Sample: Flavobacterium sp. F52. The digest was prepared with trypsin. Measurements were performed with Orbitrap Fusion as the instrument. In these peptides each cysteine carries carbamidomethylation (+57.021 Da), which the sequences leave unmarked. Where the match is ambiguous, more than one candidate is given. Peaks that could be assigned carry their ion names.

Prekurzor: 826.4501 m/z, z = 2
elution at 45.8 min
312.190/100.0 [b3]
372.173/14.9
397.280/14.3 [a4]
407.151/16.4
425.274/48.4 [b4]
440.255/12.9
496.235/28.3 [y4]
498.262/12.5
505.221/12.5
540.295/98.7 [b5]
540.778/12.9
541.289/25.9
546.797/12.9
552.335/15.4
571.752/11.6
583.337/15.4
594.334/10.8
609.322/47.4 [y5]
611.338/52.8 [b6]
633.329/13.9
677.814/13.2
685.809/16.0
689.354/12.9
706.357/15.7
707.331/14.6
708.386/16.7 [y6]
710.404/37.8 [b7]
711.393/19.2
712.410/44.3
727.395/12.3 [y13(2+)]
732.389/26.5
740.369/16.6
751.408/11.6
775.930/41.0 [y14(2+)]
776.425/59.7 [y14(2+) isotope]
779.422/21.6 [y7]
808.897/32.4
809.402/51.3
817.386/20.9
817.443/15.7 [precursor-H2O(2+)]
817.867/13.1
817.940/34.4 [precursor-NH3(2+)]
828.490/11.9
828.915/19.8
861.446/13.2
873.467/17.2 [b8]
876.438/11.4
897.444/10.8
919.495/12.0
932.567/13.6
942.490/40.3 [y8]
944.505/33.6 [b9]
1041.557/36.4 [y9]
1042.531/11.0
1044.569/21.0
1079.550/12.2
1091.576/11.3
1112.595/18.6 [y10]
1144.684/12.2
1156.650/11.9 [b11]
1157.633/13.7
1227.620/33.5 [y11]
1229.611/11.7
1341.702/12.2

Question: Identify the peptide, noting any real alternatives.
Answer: TPIIDAVYAVLYEGK [0.99]

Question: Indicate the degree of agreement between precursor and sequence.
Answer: We calculate m/z 826.4507, so the error is -0.7 ppm.

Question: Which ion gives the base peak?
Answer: The signal at m/z 312.190 corresponds to b3, namely the first 3 residues (TPI), charge 1+.